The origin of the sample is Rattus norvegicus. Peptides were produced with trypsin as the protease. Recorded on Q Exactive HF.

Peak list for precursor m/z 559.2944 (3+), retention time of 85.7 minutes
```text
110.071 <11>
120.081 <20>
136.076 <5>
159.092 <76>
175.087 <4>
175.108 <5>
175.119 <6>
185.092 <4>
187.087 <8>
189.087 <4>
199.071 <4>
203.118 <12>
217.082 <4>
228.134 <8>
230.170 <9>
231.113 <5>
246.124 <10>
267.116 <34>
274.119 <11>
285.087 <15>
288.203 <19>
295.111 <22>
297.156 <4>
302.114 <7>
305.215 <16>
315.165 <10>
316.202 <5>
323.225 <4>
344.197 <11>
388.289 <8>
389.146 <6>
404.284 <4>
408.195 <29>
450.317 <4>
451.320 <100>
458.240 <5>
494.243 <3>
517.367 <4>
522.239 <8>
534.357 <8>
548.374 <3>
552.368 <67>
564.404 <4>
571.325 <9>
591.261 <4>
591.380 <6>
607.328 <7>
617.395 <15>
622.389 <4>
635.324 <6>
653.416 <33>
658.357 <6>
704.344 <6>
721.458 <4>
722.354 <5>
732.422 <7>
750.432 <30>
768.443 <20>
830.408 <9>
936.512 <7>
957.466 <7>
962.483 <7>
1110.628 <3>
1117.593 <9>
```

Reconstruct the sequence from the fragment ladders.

For precursor m/z 559.2944 and charge 3+: neutral mass 1674.861 Da.

The y ladder begins at 19.018 (water plus a proton) and is read from the C-terminus:
y1 451.320: +432.302 = K(+304.21)
y2 552.368: +101.048 = T
y3 653.416: +101.048 = T
y4 768.443: +115.027 = D
Delta mass, final y ion to intact peptide (MH+): 907.43 = unidentified residues

Reading the b ions from the N-terminus, with a proton (1.007) as the start:
b2 295.111: +294.104 = a gap, perhaps F + M(+15.99), or M + Y
b3 408.195: +113.084 = L/I
b? 522.239: +114.044 = a mass that would fit N, or G + G
b? 635.324: +113.085 = L/I
b? 722.354: +87.030 = S

Joining the ladders at b 722.354 and y 768.443: 186.08 = W

Combined: (294.104 Da)L(114.044 Da)LSWDTTK[+304.2071]. These steps give only the mass of each gap. Any L could be I.

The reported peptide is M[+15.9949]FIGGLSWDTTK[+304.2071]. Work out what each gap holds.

Gap 294.104 -> M[+15.9949]F (294.104)
Gap 114.044 -> GG (114.043)
Whole peptide: calculated 1674.861 Da, measured 1674.861.

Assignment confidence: high, 99%
Fragment assignments: 451.320 = y1, 552.368 = y2, 653.416 = y3, 768.443 = y4, 295.111 = b2, 408.195 = b3, 522.239 = b5, 635.324 = b6, 722.354 = b7, 534.357 = y2-H2O, 750.432 = y4-H2O, 936.512 = y5-H2O, 231.113 = b2-CH4SO, 344.197 = b3-CH4SO, 458.240 = b5-CH4SO, 571.325 = b6-CH4SO, 658.357 = b7-CH4SO, 704.344 = b7-H2O, 267.116 = a2, 494.243 = a5, 607.328 = a6, 189.087 = int. DT-CO, 199.071 = int. DT-H2O, 217.082 = int. DT, 228.134 = int. IGG, 246.124 = int. SW-CO, 274.119 = int. SW, 302.114 = int. WD, 315.165 = int. GGLS, 389.146 = int. SWD, 120.081 = Imm-F, 159.092 = Imm-W, 305.215 = cleaved tag